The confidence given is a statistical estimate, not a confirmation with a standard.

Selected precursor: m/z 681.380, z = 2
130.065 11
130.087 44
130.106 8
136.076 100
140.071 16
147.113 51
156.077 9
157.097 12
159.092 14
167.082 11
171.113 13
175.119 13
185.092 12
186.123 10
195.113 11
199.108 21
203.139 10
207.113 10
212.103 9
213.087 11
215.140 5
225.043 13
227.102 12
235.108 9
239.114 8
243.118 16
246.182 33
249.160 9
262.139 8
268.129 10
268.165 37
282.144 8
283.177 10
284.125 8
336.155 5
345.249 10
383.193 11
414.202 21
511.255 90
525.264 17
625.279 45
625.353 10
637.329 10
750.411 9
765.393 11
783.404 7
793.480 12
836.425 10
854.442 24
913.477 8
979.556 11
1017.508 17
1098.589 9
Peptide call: PPSTWLTAYVVK
Confidence in the match: secure, 99%
Other possibilities: none
Monoisotopic mass: 1360.7391 Da; Measured neutral mass: 1360.745 Da
Fragment assignments:
| m/z | ion |
|---|---|
| 147.113 | y1 |
| 246.182 | y2 |
| 345.249 | y3 |
| 793.480 | y7 |
| 979.556 | y8 |
| 195.113 | b2 |
| 282.144 | b3 |
| 383.193 | b4 |
| 783.404 | b7 |
| 854.442 | b8 |
| 1017.508 | b9 |
| 130.087 | y1-NH3 |
| 765.393 | b7-H2O |
| 836.425 | b8-H2O |
| 157.097 | int. PS-CO |
| 167.082 | int. PS-H2O |
| 185.092 | int. PS |
| 207.113 | int. AY-CO |
| 215.140 | int. LT |
| 235.108 | int. AY |
| 336.155 | int. TAY |
| 136.076 | Y immonium |
| 159.092 | W immonium |

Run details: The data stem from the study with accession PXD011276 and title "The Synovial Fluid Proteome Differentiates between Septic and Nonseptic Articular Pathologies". The biological material was derived from Equus caballus. The sample: material: synovial fluid; health: osteochondrosis; extract: ProteoMiner low-abundance protein enrichment, on-bead tryptic digest. Protein digestion was performed with trypsin. Tandem mass spectra were obtained on Q Exactive.